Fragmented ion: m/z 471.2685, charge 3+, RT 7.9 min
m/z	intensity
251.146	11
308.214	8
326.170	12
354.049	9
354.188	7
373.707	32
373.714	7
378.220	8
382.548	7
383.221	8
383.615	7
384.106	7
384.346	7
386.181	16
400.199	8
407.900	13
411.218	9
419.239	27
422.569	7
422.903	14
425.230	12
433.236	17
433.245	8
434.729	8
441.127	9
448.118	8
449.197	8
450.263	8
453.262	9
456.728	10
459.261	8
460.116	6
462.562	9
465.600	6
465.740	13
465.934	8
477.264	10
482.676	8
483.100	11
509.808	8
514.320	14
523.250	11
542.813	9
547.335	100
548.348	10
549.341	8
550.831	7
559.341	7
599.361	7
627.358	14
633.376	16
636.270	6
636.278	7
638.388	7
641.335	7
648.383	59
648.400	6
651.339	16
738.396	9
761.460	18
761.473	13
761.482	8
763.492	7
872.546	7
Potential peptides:
#1 HTFHKLTPFRK, 98%
Modifications: none
Chemical formula: C67H102N20O14
Precursor error: -3.4 ppm
Share of listed intensity explained: 39%
Bonds covered: 5 of 10
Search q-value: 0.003
Protein: Spermatogenesis-associated protein 13 (Spata13, Q5DU57)
Neutral mass: 1410.784 Da
Order not fixed by the main ion series: H1-F3, P8-K11
Ion assignments: 326.170 [b5²⁺], 373.707 [b6-H2O²⁺], 386.181 [b3], 433.236 [b7²⁺], 459.261 [internal-LTPF], 465.600 [p-NH3³⁺], 465.934 [p-NH3³⁺ M+1], 523.250 [b4], 547.335 [y4], 648.383 [y5], 651.339 [b5], 761.473 [y6], 872.546 [y7-NH3]

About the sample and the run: Source organism: Mus musculus. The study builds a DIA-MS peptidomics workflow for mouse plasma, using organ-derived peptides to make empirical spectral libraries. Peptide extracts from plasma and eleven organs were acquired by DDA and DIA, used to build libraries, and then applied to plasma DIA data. Experimental condition: material: kidney; extract: endogenous peptide extract. Note that the peptides were measured with no protease digestion. MS/MS acquired on timsTOF HT.